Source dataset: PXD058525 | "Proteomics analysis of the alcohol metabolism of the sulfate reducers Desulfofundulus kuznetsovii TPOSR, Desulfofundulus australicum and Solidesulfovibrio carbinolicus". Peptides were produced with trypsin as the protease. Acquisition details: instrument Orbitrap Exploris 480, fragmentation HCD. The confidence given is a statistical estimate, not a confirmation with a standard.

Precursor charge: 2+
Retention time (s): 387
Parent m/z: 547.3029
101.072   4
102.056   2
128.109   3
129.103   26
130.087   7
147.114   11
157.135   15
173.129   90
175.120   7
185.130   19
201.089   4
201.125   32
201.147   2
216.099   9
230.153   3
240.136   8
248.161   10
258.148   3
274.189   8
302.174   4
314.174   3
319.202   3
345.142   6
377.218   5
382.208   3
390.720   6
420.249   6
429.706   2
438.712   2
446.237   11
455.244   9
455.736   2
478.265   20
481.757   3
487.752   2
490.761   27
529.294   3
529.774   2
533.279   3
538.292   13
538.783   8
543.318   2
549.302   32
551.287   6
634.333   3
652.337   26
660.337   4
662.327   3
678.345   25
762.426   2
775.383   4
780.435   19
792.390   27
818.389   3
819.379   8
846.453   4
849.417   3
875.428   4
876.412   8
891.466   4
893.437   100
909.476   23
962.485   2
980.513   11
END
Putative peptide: LAEKTMTATK (almost certain, 99%)
PTMs: none; Formula: C46H84N12O16S; Calculated mass: 1092.5849 Da; Intensity explained: 39%; Bond coverage: 9 of 9; Order not shown by the fragments: none
Peak annotations: 102.06 (imm(E)), 129.10 (y1-H2O), 130.09 (y1-NH3), 147.11 (y1), 157.14 (a2), 185.13 (b2), 230.15 (y2-H2O), 248.16 (y2), 302.17 (y3-NH3), 314.17 (b3), 319.20 (y3), 382.21 (y7-NH3²⁺), 390.72 (y7²⁺), 420.25 (y4), 446.24 (y8-H2O²⁺), 455.24 (y8²⁺), 481.76 (y9-H2O²⁺), 490.76 (y9²⁺), 533.28 (y5-H2O), 538.29 (parent-H2O²⁺), 543.32 (b5), 551.29 (y5), 634.33 (y6-H2O), 652.34 (y6), 762.43 (y7-H2O), 780.44 (y7), 846.45 (b8), 891.47 (y8-H2O), 909.48 (y8), 980.51 (y9)